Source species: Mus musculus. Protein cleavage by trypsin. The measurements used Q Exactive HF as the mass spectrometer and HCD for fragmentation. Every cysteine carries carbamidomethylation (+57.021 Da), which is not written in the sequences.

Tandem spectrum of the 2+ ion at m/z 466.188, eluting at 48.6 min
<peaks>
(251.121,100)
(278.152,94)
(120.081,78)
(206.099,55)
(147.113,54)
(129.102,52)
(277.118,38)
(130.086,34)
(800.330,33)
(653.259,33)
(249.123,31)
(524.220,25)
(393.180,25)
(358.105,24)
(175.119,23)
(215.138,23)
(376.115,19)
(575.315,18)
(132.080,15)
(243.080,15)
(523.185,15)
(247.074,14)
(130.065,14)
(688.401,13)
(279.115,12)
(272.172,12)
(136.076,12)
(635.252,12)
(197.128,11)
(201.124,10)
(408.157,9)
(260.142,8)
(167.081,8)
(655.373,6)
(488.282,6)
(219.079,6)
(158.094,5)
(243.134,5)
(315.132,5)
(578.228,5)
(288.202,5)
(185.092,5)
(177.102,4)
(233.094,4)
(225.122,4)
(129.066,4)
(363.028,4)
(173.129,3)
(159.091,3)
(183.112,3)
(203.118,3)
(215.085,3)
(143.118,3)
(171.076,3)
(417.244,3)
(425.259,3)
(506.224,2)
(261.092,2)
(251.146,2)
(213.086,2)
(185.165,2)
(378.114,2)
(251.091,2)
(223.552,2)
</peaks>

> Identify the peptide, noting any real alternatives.
MFEMDMK
Match confidence: 99%

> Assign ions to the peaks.
251.121 a2+
278.152 y2+
120.081 imm(F)
147.113 y1+
129.102 y1-H2O+
277.118 internal FE
130.086 y1-NH3+
800.330 y6+
653.259 y5+
249.123 internal FE-CO
524.220 y4+
393.180 y3+
358.105 internal EMD-H2O
376.115 internal EMD
523.185 internal FEMD
247.074 internal MD
279.115 b2+
635.252 y5-H2O+
408.157 b3+
260.142 y2-H2O+
219.079 internal MD-CO
378.114 internal MDM

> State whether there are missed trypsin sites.
None present.

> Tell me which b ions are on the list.
b2 and b3.